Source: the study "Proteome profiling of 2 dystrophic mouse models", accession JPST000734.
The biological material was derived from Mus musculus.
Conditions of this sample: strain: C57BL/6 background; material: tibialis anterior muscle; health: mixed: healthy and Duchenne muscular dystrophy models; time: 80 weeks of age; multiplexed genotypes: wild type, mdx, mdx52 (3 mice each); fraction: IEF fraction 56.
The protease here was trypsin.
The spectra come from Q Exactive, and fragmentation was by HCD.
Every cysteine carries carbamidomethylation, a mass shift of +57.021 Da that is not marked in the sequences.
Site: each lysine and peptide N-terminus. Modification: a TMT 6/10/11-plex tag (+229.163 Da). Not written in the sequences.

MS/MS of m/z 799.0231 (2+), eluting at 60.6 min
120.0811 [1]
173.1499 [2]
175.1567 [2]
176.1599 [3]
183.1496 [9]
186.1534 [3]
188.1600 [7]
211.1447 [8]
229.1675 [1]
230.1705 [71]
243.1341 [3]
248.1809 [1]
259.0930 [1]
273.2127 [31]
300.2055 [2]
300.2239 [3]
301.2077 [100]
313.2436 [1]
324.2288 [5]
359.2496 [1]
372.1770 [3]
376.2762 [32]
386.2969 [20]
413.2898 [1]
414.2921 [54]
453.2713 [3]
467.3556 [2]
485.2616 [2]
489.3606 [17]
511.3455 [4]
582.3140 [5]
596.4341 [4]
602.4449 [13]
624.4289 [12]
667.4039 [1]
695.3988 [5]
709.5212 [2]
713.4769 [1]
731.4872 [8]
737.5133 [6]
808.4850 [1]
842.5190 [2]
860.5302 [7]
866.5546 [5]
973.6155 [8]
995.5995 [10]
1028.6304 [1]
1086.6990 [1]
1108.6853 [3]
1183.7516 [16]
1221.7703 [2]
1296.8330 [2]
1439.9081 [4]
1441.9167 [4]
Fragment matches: 376.2762 is y1 +K; 489.3606 is y2 +L; 602.4449 is y3 +L; 731.4872 is y4 +E; 860.5302 is y5 +E; 973.6155 is y6 +L; 1086.6990 is y7 +I; 1183.7516 is y8 +P; 1296.8330 is y9 +L; 301.2077 is b1 +A; 414.2921 is b2 +L; 511.3455 is b3 +P; 624.4289 is b4 +I; 737.5133 is b5 +L; 866.5546 is b6 +E; 995.5995 is b7 +E; 1108.6853 is b8 +L; 1221.7703 is b9 +L; 359.2496 is y1-NH3; 713.4769 is y4-H2O; 842.5190 is y5-H2O; 273.2127 is a1; 386.2969 is a2; 596.4341 is a4; 709.5212 is a5; 183.1496 is internal LP-CO; 211.1447 is internal LP; 243.1341 is internal LE; 259.0930 is internal EE; 324.2288 is internal LPI; 372.1770 is internal LEE; 453.2713 is internal PILE; 485.2616 is internal ILEE; 582.3140 is internal PILEE; 695.3988 is internal PILEEL; 230.1705 is tag ion
Candidate: ALPILEELLK
ID confidence: 0.99
Other contenders: -
PTMs: only the fixed ones; Elemental formula: C70[13C]8H135N13[15N]2O19; Calculated monoisotopic mass: 1596.0268 Da; Precursor mass error: +3.0 ppm; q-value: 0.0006; Protein: Protein O-mannosyl-transferase TMTC3 (Tmtc3, Q8BRH0); Residues: 726-735; Protein's organism: Mus musculus; Neutral mass: 1596.032 Da; Residues the ladder does not order: none